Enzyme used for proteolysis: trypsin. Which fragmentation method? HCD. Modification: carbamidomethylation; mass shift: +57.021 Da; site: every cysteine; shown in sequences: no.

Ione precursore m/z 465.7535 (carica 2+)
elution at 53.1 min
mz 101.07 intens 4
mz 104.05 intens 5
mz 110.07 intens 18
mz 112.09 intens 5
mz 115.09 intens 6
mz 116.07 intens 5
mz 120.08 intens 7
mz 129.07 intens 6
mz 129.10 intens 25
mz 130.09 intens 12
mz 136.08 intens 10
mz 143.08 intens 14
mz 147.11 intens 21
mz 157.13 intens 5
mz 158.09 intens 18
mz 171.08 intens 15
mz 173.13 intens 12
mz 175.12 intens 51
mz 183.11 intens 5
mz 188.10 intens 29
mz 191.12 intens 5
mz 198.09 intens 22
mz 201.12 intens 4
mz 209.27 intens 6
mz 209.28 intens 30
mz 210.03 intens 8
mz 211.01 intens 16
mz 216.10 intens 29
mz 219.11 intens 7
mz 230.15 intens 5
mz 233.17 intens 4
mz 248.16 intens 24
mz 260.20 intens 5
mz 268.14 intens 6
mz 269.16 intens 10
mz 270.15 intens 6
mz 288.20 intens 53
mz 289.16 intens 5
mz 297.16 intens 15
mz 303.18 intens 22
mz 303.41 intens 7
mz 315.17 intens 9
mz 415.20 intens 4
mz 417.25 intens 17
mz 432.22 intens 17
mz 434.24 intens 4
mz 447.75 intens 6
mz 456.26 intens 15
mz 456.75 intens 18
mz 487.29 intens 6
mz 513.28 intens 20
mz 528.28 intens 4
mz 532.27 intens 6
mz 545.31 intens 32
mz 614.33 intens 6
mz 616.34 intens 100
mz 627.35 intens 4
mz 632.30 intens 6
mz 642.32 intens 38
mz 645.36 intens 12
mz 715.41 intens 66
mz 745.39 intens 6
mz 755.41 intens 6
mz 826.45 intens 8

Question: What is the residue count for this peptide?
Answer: 9 amino acid residues.

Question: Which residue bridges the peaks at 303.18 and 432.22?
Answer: The residue mass of glutamate (E) is 129.04, which matches the gap of 129.04.

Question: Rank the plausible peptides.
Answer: NTVAIEGAR
Posterior probability: 0.99

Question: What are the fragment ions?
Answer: y6 616.34 | y7 715.41 | y1 175.12 | y5 545.31 | a2 188.10 | b2 216.10 | y3 303.18 | b2-H2O 198.09 | precursor-H2O++ 456.75 | y1-NH3 158.09 | y4 432.22 | b3-H2O 297.16 | internal TV-CO 173.13 | b3 315.17 | internal GA 129.07 | immonium R-NH3 112.09 | internal TV-H2O 183.11 | y4-NH3 415.20 | internal GA-CO 101.07 | internal TV 201.12 | y5-NH3 528.28

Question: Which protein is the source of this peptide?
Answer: Peroxisomal multifunctional enzyme type 2 (Mfe2, Q9VXJ0), residues 179 to 187.

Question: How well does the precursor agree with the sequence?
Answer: m/z calculated: 465.7538. Resulting error: -0.6 ppm.

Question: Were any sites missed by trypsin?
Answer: Missed sites: 0.